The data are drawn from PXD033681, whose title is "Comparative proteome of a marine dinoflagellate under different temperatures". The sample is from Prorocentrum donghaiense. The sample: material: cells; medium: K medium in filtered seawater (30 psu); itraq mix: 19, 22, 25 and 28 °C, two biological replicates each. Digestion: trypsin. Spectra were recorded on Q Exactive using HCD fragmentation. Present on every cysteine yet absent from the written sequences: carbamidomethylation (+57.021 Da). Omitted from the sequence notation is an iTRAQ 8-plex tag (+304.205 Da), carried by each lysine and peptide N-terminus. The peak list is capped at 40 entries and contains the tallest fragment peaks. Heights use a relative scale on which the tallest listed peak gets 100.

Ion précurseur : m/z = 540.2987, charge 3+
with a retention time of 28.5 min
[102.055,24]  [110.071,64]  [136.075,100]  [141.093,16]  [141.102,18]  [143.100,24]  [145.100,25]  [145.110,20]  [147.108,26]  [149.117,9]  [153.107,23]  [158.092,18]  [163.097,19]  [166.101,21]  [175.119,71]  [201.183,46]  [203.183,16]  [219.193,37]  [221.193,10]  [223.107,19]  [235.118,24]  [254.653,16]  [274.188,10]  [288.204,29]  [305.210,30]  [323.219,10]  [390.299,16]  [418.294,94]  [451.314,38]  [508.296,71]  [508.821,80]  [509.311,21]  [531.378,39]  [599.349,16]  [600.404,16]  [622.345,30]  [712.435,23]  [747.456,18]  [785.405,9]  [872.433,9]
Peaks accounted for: imm. Y (136.075), b1 (418.294), y4 (508.296), y1 (175.119), imm. H (110.071), b2 (531.378), intact tag (305.210), y5 (622.345), imm. E (102.055), internal PH (235.118), y1-NH3 (158.092), b4 (747.456), b3-H2O (600.404), a1 (390.299), y4 2+ (254.653), y2 (274.188), y7 (872.433), y6 (785.405)
Suggested sequence: LLSESYNPHVR, probability 99%
Modified residues: only the fixed ones | Calculated mass: 1617.8782 Da | Precursor mass error: -2.4 ppm | Explained intensity: 55% | Cleavages seen: 8 of 10 | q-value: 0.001 | Order not fixed by the main ion series: S3-E4, P8-H9